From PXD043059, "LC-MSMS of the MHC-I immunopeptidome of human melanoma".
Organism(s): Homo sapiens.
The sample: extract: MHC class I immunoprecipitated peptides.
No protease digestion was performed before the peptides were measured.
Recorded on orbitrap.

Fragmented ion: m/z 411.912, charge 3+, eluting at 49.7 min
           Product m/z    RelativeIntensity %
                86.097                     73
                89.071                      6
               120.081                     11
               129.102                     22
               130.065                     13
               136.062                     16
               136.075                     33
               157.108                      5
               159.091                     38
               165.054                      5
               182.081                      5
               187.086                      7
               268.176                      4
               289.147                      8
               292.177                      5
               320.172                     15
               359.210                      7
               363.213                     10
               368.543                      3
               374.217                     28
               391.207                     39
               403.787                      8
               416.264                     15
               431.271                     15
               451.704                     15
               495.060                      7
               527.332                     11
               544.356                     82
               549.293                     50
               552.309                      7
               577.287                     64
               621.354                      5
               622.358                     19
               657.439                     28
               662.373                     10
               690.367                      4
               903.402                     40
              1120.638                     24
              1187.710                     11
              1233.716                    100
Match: RYAWIKRQL
ID confidence: firm
Chemical formula: C58H92N18O12 | Calculated monoisotopic mass: 1232.7142 Da | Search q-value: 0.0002 | Protein's organism: Homo sapiens | Measured neutral mass: 1232.714 Da | Order not shown by the fragments: R1-Y2, R7-L9
Marked peaks: precursor 1233.716, y4 544.356, L/I immonium 86.097, b4 577.287, a4 549.293, b3 391.207, W immonium 159.091, Y immonium 136.075, y5 657.439, b2 320.172, y3 416.264, y4-17 527.332, a5 662.373, a3 363.213, b4^2 289.147, a2 292.177, b5 690.367